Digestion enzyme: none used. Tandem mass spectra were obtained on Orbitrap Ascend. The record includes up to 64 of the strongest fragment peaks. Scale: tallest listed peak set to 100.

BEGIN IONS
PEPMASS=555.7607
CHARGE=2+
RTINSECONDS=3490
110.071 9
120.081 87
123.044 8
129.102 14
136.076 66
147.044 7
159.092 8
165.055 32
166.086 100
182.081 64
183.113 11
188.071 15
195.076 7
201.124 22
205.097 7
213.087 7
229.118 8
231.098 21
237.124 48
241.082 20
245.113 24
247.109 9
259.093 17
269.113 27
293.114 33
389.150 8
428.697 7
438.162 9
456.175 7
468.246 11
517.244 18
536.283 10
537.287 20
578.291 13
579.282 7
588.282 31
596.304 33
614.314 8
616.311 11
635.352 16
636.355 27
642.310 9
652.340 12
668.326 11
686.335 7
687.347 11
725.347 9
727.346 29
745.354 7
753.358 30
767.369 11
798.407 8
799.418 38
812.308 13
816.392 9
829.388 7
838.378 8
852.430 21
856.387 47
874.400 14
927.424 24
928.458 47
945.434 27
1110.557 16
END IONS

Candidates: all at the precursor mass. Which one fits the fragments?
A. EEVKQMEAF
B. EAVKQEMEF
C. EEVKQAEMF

Best fit: A

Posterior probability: 0.99
Identified fragments:
166.09  y1
120.08  imm(F)
237.12  y2
856.39  b7-H2O
596.30  b5-H2O
753.36  y6
727.35  b6-H2O
945.43  b8
927.42  b8-H2O
201.12  internal-EV-CO
852.43  y7
231.10  a2
241.08  b2-H2O
517.24  internal-KQME
259.09  b2
874.40  b7
468.25  b4-H2O
614.31  b5
389.15  internal-QME
229.12  internal-EV
745.35  b6
428.70  b7-H2O++